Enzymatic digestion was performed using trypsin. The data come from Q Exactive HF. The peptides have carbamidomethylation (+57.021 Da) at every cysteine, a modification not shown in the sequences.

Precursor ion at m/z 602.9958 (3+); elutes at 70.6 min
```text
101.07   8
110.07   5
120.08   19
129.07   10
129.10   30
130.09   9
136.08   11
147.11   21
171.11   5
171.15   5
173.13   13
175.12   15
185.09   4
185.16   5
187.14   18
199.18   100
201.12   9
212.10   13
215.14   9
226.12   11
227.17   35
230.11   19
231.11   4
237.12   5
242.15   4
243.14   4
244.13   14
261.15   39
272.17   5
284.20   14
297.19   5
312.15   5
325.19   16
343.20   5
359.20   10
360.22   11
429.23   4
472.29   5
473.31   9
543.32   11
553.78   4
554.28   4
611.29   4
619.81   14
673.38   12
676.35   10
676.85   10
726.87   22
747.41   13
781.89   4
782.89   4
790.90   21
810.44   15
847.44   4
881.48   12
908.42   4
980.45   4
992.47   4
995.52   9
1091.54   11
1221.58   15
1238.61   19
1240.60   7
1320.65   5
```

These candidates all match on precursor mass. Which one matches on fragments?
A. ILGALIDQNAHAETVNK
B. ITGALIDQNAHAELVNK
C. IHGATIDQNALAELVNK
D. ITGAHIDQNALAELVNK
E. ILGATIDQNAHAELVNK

E, i.e. ILGATIDQNAHAELVNK. Matched b and y ions by option: 8 for A, 14 for B, 6 for C, 8 for D and 16 for E.

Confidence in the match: 99%
Fragment matches: 101.07: immonium Q | 110.07: immonium H | 129.07: internal GA | 129.10: y1-18 | 130.09: y1-17 | 147.11: y1 | 171.11: internal LG | 187.14: internal TI-28 | 199.18: a2 | 212.10: internal GAT-18 | 215.14: internal TI | 227.17: b2 | 230.11: internal GAT | 242.15: internal LGA | 243.14: y2-18 | 244.13: y2-17 | 261.15: y2 | 284.20: b3 | 343.20: y3-17 | 360.22: y3 | 473.31: y4 | 553.78: y10-17(2+) | 554.28: y10-17(2+) M+1 | 611.29: y11-17(2+) | 619.81: y11(2+) | 673.38: y6 | 676.35: y12(2+) | 676.85: y12(2+) M+1 | 726.87: y13(2+) | 781.89: y15-18(2+) | 790.90: y15(2+) | 810.44: y7 | 847.44: y16(2+) | 881.48: y8 | 995.52: y9 | 1221.58: y11-17 | 1238.61: y11